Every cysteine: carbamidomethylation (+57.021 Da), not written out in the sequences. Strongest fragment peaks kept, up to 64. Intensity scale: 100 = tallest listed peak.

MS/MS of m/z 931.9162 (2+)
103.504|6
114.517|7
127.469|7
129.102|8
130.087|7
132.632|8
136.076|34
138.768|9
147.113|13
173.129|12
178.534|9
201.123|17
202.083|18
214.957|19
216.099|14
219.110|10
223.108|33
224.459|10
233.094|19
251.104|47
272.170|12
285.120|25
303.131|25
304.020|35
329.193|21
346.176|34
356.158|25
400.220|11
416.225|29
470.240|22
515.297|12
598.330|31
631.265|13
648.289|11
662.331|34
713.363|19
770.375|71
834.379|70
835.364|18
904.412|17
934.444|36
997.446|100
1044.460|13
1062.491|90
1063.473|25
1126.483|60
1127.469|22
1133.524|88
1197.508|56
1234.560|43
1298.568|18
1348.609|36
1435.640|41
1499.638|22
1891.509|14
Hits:
- YSISNTAEYGDM[Oxidation]VSGPR, high
Calculated mass: 1861.8152 Da; Mass error: +1.4 ppm; Explained intensity: 72%; Backbone bonds with an ion: 12 of 16; Source protein: Ketol-acid reductoisomerase (NADP(+)) (ilvC, A0AAI8MPY0); Organism: Helicobacter cinaedi; Precursor neutral mass: 1861.818 Da; Order not shown by the fragments: Y1-S2, S4-N5, G10-D11, P16-R17
Fragment ions:
272.170 → y2
329.193 → y3
416.225 → y4
515.297 → y5
662.331 → y6
834.379 → y8
997.446 → y9
1126.483 → y10
1197.508 → y11
1298.568 → y12
1499.638 → y14
251.104 → b2
598.330 → y6-CH4SO
770.375 → y8-CH4SO
1062.491 → y10-CH4SO
1133.524 → y11-CH4SO
1348.609 → y13-CH4SO
1435.640 → y14-CH4SO
233.094 → b2-H2O
346.176 → b3-H2O
648.289 → b6-H2O
223.108 → a2
173.129 → int. SI-CO
201.123 → int. SI
202.083 → int. SN
216.099 → int. NT
285.120 → int. SNT-H2O
303.131 → int. SNT
136.076 → Imm-Y

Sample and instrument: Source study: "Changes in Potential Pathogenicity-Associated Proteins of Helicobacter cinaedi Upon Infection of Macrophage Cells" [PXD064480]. The analysed material came from Helicobacter cinaedi CCUG 18818 = ATCC BAA-847. Conditions of this sample: strain: ATCC BAA-847. Digestion: trypsin. Mass spectrometer: Q Exactive HF.